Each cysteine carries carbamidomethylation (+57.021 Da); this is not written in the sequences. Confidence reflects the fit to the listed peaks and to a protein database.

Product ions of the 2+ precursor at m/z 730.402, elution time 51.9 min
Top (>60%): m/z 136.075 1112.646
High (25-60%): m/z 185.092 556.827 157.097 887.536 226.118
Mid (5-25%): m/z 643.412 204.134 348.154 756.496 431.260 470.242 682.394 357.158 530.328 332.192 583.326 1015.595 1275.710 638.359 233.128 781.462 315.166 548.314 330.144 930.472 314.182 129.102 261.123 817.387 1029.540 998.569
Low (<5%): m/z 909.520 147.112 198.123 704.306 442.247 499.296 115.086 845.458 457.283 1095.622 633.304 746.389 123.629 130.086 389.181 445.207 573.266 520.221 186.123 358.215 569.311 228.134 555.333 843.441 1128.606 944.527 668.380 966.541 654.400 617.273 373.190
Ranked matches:
- SPYPQMIIVVQGK (very strong, 99%)
Modifications: none
Formula: C67H110N16O18S
Calculated monoisotopic mass: 1458.7905 Da
Explained intensity: 93%
Bond coverage: 11 of 12
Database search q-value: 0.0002
Protein match: Cupin type-1 domain-containing protein (GLYMA_13G123500, A0A0R0GMV1)
Residues: 87-99
Taxon: Glycine max
Assignments:
* 147.112 = y_1
* 204.134 = y_2
* 332.192 = y_3
* 431.260 = y_4
* 530.328 = y_5
* 643.412 = y_6
* 756.496 = y_7
* 887.536 = y_8
* 1015.595 = y_9
* 1112.646 = y_10
* 556.827 = y_10(2+)
* 1275.710 = y_11
* 638.359 = y_11(2+)
* 185.092 = b_2
* 348.154 = b_3
* 445.207 = b_4
* 573.266 = b_5
* 704.306 = b_6
* 817.387 = b_7
* 930.472 = b_8
* 1029.540 = b_9
* 1128.606 = b_10
* 129.102 = y_1-H2O
* 130.086 = y_1-NH3
* 186.123 = y_2-H2O
* 314.182 = y_3-H2O
* 315.166 = y_3-NH3
* 998.569 = y_9-NH3
* 1095.622 = y_10-NH3
* 548.314 = y_10-NH3(2+)
* 330.144 = b_3-H2O
* 157.097 = a_2
* 198.123 = int PQ-CO
* 226.118 = int PQ
* 228.134 = int VQ
* 233.128 = int PY-CO
* 261.123 = int PY
* 357.158 = int PQM
* 358.215 = int MII
* 373.190 = int QMI
* 389.181 = int YPQ
* 457.283 = int MIIV
* 470.242 = int PQMI
* 520.221 = int YPQM
* 583.326 = int PQMII
* 617.273 = int PYPQM
* 682.394 = int PQMIIV
* 136.075 = immonium Y

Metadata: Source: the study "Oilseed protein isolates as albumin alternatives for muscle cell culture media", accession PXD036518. The sample: organism: Glycine max; material: soybean protein isolate; extract: alkaline extraction, acid precipitation, soluble at pH 7.2, ultrafiltration 3 kDa. The enzyme used for digestion was trypsin. MS instrument: Orbitrap Exploris 480 | fragmentation: HCD.